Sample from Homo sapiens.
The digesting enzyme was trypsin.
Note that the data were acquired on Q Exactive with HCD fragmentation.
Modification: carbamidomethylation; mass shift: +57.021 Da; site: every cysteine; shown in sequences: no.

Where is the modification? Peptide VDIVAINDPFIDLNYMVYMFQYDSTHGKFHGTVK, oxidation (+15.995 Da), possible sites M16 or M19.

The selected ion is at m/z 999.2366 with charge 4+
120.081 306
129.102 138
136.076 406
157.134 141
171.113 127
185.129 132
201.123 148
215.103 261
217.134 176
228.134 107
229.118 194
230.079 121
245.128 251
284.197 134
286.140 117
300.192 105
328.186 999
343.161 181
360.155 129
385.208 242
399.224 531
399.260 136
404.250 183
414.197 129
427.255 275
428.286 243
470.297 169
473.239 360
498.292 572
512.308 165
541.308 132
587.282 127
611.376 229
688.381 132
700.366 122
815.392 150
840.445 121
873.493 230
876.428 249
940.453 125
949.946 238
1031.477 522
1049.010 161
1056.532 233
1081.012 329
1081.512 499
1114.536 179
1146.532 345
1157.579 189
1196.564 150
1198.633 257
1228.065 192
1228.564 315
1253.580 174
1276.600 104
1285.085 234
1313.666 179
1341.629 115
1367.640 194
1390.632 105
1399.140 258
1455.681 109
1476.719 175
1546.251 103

site: M19 | peptide: VDIVAINDPFIDLNYMVYM(ox)FQYDSTHGKFHGTVK. With the modification on M19 there is a fit to y16 2+ at 949.946, y17 2+ at 1031.477 and y18 2+ at 1081.012; with it on M16 there is not.

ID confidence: 0.99
Fragment assignments: 120.081 = F immonium | 129.102 = y1-H2O | 136.076 = Y immonium | 157.134 = internal-AI-CO | 171.113 = internal-VA | 185.129 = internal-AI | 201.123 = internal-TV | 215.103 = b2 | 217.134 = internal-PF-CO | 228.134 = internal-IN | 229.118 = internal-DI | 230.079 = internal-ND | 245.128 = internal-PF | 284.197 = internal-IVA | 300.192 = a3 | 328.186 = b3 | 343.161 = internal-IND | 360.155 = internal-DPF | 399.224 = internal-DIVA | 399.260 = a4 | 404.250 = y4 | 414.197 = internal-AIND | 427.255 = b4 | 470.297 = a5 | 473.239 = internal-DPFI | 498.292 = b5 | 541.308 = y5 | 611.376 = b6 | 688.381 = y6 | 700.366 = internal-PFIDLN | 840.445 = b8 | 873.493 = y8 | 876.428 = y15 2+ | 949.946 = y16 2+ | 1031.477 = y17 2+ | 1049.010 = y18-CH4SO 2+ | 1081.012 = y18 2+ | 1081.512 = y18 2+ 13C | 1114.536 = y19-CH4SO 2+ | 1146.532 = y19 2+ | 1198.633 = y11 | 1228.065 = y20 2+ | 1228.564 = y20 2+ 13C | 1285.085 = y21 2+ | 1313.666 = y12 | 1341.629 = y22 2+ | 1390.632 = y23-NH3 2+ | 1399.140 = y23 2+ | 1455.681 = y24 2+ | 1476.719 = y13